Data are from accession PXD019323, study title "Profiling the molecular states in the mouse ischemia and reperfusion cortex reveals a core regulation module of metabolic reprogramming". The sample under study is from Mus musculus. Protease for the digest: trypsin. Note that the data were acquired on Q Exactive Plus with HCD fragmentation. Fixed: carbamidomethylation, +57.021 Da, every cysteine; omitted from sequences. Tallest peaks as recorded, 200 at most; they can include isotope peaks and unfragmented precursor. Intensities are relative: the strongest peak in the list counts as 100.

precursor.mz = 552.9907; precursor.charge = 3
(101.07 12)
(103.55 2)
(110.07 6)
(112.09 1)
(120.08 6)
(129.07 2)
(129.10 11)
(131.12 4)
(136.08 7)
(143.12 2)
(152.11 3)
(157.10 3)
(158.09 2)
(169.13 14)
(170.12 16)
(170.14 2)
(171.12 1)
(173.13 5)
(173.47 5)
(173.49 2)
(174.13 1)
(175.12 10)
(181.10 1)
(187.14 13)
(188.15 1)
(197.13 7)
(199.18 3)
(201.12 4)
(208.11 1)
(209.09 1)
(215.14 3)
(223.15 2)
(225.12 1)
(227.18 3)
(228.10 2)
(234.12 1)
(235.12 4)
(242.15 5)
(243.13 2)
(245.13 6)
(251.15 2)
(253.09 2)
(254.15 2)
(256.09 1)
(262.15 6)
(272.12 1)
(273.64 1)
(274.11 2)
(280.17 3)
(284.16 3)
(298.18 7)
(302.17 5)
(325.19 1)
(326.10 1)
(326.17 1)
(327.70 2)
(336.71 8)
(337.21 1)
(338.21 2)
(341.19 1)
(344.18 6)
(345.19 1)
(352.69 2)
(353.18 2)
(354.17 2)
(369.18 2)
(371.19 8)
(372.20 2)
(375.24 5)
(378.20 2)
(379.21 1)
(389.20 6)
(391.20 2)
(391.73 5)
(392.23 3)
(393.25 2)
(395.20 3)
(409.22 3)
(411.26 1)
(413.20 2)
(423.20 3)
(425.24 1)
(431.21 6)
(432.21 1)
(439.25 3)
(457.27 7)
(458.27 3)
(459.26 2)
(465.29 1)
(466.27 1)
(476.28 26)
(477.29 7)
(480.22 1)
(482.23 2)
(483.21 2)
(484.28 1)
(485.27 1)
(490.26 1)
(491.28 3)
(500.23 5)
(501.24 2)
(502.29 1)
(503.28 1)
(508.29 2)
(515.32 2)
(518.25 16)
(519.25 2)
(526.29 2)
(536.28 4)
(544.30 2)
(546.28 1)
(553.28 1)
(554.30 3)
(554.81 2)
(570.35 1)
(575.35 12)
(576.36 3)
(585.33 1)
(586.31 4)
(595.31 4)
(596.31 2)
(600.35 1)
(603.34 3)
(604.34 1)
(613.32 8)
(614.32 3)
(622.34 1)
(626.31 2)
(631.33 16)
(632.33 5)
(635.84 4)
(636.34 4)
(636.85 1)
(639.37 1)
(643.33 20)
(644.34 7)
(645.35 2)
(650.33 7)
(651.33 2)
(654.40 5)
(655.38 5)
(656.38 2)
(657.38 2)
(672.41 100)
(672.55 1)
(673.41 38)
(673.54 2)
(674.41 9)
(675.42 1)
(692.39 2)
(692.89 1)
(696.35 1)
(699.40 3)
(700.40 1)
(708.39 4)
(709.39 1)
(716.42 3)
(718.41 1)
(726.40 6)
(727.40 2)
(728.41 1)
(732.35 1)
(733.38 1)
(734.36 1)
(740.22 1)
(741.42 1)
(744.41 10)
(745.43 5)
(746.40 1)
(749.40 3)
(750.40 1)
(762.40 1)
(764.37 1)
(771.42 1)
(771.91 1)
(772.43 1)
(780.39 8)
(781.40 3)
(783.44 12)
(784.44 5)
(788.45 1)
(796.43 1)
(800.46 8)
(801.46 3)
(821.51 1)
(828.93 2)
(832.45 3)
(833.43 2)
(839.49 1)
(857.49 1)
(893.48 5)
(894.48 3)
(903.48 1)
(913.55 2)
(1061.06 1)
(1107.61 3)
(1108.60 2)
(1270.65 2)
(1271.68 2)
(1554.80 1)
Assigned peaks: 175.12: y1, 262.15: y2, 375.24: y3, 476.28: y4, 575.35: y5, 672.41: y6, 336.71: y6++, 800.46: y7, 913.55: y8, 389.20: b3, 518.25: b4, 631.33: b5, 744.41: b6, 857.49: b7, 158.09: y1-NH3, 245.13: y2-NH3, 458.27: y4-H2O, 459.26: y4-NH3, 654.40: y6-H2O, 655.38: y6-NH3, 327.70: y6-H2O++, 783.44: y7-NH3, 391.73: y7-H2O++, 371.19: b3-H2O, 500.23: b4-H2O, 613.32: b5-H2O, 726.40: b6-H2O, 839.49: b7-H2O, 484.28: b8-H2O++, 490.26: a4, 603.34: a5, 716.42: a6, 169.13: int(PV-CO), 173.13: int(VT-CO), 187.14: int(TI-CO), 197.13: int(PV), 199.18: int(LL-CO), 201.12: int(VT), 215.14: int(TI), 225.12: int(EL-H2O), 227.18: int(LL), 242.15: int(LQ), 243.13: int(EL), 280.17: int(PVT-H2O), 284.16: int(SK[hydroxyisobutyryl]-H2O), 298.18: int(PVT), 302.17: int(SK[hydroxyisobutyryl]), 325.19: int(QPV), 326.17: int(K[hydroxyisobutyryl]E-H2O), 344.18: int(K[hydroxyisobutyryl]E), 411.26: int(PVTI), 413.20: int(SK[hydroxyisobutyryl]E-H2O), 431.21: int(SK[hydroxyisobutyryl]E), 439.25: int(K[hydroxyisobutyryl]EL-H2O), 457.27: int(K[hydroxyisobutyryl]EL), 544.30: int(SK[hydroxyisobutyryl]EL), 570.35: int(K[hydroxyisobutyryl]ELL), 101.07: immonium Q, 112.09: immonium R-NH3, 170.14: int(PV-CO) iso1, 174.13: int(VT-CO) iso1, 188.15: int(TI-CO) iso1, 337.21: y6++ iso1, 345.19: int(K[hydroxyisobutyryl]E) iso1, 372.20: b3-H2O iso1, 392.23: y7-H2O++ iso1, 432.21: int(SK[hydroxyisobutyryl]E) iso1, 477.29: y4 iso1, 519.25: b4 iso1, 576.36: y5 iso1, 604.34: a5 iso1, 614.32: b5-H2O iso1, 632.33: b5 iso1, 656.38: y6-NH3 iso1, 673.41: y6 iso1, 674.41: y6 iso2, 675.42: y6 iso3, 727.40: b6-H2O iso1, 728.41: b6-H2O iso2, 784.44: y7-NH3 iso1, 801.46: y7 iso1
ID: SSK[hydroxyisobutyryl]ELLLQPVTISR (prob. 0.90)
Mods: hydroxyisobutyrylation on K3
Error: +2.7 ppm
Explained intensity: 63%
Bond coverage: 11 of 13
Neutral mass: 1655.950 Da
Residues the ladder does not order: S1-K3